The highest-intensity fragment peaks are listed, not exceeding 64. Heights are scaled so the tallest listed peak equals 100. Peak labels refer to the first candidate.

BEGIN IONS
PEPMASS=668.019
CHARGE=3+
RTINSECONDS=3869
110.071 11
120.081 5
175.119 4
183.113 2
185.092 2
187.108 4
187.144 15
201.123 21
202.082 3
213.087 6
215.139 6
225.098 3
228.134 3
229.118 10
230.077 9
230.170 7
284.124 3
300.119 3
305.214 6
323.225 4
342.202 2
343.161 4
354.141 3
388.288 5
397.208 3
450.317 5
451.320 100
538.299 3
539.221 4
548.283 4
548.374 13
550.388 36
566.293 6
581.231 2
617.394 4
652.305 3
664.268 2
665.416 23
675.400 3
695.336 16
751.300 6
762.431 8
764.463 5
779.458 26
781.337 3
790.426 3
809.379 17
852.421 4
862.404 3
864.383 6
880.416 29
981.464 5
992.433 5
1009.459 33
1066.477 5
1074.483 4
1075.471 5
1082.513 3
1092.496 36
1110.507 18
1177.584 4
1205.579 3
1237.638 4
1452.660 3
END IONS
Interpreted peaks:
451.320 y1 +K(tmtpro)
550.388 y2 +V
665.416 y3 +D
779.458 y4 +N
229.118 b2 +DL
342.202 b3 +L
566.293 b5 +SH
695.336 b6 +E
809.379 b7 +N
880.416 b8 +A
1009.459 b9 +E
1110.507 b10 +T
1452.660 b13 +LND
762.431 y4-NH3
548.283 b5-H2O
862.404 b8-H2O
992.433 b9-NH3
1092.496 b10-H2O
1205.579 b11-H2O
201.123 a2
538.299 a5
852.421 a8
981.464 a9
1082.513 a10
187.144 int(TL-CO)
202.082 int(ND-CO)
215.139 int(TL)
225.098 int(SH)
228.134 int(LN)
230.077 int(ND)
343.161 int(LND)
354.141 int(SHE)
110.071 imm(H)
305.214 intact tag
Proposed sequence: DLLSHENAETLNDVK(tmtpro) - very high, 99%
PTMs: a TMTpro tag on K15
Molecular formula: C79[13C]7H141N21[15N]2O31
Matched intensity: 79%
Bond coverage: 12 of 14
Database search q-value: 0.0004
Protein's organism: Rattus norvegicus
Precursor neutral mass: 2001.035 Da
Order not fixed by the main ion series: D1-L2, S4-H5

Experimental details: organism=Rattus norvegicus. Recorded for this sample: material: hippocampus; time: young adult (8 weeks old at start); tmt mix: ethanol gavage and water gavage rats; fraction: 7. Proteins were subjected to digestion with trypsin. Instrument for these spectra: Q Exactive HF.